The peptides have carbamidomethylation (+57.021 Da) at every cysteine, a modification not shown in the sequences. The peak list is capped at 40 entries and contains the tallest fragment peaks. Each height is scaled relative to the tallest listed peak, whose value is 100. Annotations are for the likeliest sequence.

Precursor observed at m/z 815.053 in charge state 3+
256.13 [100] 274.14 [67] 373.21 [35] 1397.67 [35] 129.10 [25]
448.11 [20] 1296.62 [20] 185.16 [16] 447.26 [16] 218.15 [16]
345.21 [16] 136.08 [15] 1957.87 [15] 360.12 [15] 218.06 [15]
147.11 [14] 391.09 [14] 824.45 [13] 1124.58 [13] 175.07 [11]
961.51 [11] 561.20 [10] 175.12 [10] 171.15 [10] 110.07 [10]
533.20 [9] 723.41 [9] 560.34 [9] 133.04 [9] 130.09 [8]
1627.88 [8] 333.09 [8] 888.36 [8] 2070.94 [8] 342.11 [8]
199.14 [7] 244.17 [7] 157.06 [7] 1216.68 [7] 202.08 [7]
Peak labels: 256.13 is b3-H2O+ | 274.14 is b3+ | 373.21 is b4+ | 1397.67 is y12+ | 129.10 is y1-H2O+ | 448.11 is int(GCDD) | 1296.62 is y11+ | 447.26 is y4+ | 218.15 is y2+ | 345.21 is a4+ | 136.08 is immonium Y | 1957.87 is y17+ | 218.06 is int(GC) | 147.11 is y1+ | 391.09 is int(CDD) | 824.45 is y7+ | 1124.58 is y9+ | 175.07 is b2+ | 961.51 is y8+ | 171.15 is int(VV-CO) | 110.07 is immonium H | 723.41 is y6+ | 560.34 is y5+ | 133.04 is immonium C(cam) | 130.09 is y1-NH3+ | 333.09 is int(GCD) | 2070.94 is y18+ | 199.14 is int(VV) | 157.06 is b2-H2O+
Call: SSVVIGCDDITGDYHTYLTQAK (firm)
Monoisotopic mass: 2442.1373 Da
Explained intensity: 84%
Cleavages seen: 14 of 21
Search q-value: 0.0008
Observed mass: 2442.137 Da
Residues the ladder does not order: G6-I10, G12-D13, T19-Q20

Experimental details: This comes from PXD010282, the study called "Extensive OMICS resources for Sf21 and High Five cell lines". Species in the dataset: Spodoptera frugiperda and Trichoplusia ni. Recorded for this sample: strain: Sf21; material: cells; extract: tryptic peptides, high pH reversed-phase prefractionated; method: MaxQuant Andromeda peak list, HCD FTMS. The digesting enzyme was trypsin. Note that fragments of known charge are reported as if singly charged.